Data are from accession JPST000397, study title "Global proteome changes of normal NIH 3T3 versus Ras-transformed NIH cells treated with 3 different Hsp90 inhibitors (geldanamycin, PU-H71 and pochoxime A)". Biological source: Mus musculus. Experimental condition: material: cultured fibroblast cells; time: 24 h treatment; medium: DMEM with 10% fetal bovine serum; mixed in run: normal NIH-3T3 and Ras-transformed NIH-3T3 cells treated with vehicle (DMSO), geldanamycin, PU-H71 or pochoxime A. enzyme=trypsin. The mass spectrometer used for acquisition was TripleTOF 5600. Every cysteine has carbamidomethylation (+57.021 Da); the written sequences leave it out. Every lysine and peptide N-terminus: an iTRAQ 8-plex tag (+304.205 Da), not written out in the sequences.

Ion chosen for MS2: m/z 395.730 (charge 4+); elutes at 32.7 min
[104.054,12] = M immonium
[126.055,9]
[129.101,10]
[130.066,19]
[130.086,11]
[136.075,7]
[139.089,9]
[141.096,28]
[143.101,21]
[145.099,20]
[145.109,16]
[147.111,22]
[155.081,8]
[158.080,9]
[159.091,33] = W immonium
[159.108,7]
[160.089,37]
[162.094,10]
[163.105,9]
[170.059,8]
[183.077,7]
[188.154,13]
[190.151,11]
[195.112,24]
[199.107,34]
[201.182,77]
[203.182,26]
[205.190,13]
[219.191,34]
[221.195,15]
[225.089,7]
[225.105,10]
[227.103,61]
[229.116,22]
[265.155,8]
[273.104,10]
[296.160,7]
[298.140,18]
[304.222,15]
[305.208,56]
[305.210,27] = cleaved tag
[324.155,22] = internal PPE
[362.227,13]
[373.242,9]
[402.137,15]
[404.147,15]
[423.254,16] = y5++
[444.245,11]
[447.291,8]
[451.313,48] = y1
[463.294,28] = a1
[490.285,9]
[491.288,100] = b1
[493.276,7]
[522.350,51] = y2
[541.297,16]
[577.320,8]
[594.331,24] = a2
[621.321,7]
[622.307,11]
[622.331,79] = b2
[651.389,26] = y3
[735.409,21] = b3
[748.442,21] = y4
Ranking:
#1 WMIPPEAK (confidence 99%)
Mods: only the fixed ones; Elemental formula: C60[13C]14H118N16[15N]2O17S; Calculated mass: 1578.9053 Da; Intensity explained: 37%; Bonds covered: 7 of 7; Taxon: Mus musculus; Measured neutral mass: 1578.891 Da